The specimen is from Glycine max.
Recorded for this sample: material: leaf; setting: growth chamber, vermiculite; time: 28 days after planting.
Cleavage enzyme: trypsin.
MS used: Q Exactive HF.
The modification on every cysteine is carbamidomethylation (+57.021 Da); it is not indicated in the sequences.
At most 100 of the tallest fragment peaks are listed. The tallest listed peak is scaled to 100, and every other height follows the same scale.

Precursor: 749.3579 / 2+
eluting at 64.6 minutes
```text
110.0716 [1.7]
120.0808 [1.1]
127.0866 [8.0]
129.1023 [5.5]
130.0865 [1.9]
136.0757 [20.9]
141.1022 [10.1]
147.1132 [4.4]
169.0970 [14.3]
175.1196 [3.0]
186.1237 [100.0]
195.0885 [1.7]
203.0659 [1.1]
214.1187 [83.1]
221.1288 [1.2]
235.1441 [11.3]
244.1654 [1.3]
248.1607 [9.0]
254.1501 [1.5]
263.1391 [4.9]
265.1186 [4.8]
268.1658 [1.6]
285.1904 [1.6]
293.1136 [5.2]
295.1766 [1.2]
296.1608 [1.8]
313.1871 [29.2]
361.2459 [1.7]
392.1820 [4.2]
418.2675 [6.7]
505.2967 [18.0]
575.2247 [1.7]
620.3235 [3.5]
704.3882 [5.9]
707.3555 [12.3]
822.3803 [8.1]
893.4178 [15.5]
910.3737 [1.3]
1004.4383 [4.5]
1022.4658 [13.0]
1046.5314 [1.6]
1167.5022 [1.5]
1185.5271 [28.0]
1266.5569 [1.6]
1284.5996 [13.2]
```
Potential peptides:
1) NVVYEADSDSGLTK	very high
Formula: C63H100N16O26 | Precursor mass error: +1.2 ppm | Share of listed intensity explained: 88% | Cleavages seen: 12 of 13 | Measured neutral mass: 1496.701 Da | Residues the ladder does not order: N1-V2
Annotated peaks: [(129.1023, "y1-18"), (130.0865, "y1-17"), (136.0757, "immonium Y"), (147.1132, "y1"), (186.1237, "a2"), (203.0659, "int(DS)"), (214.1187, "b2"), (235.1441, "int(VY-28)"), (248.1607, "y2"), (263.1391, "int(VY)"), (265.1186, "int(YE-28)"), (285.1904, "a3"), (293.1136, "int(YE)"), (295.1766, "b3-18"), (296.1608, "b3-17"), (313.1871, "b3"), (361.2459, "y3"), (392.1820, "int(VYE)"), (418.2675, "y4"), (505.2967, "y5"), (620.3235, "y6"), (707.3555, "y7"), (822.3803, "y8"), (893.4178, "y9"), (1004.4383, "y10-18"), (1022.4658, "y10"), (1167.5022, "y11-18"), (1185.5271, "y11"), (1284.5996, "y12")]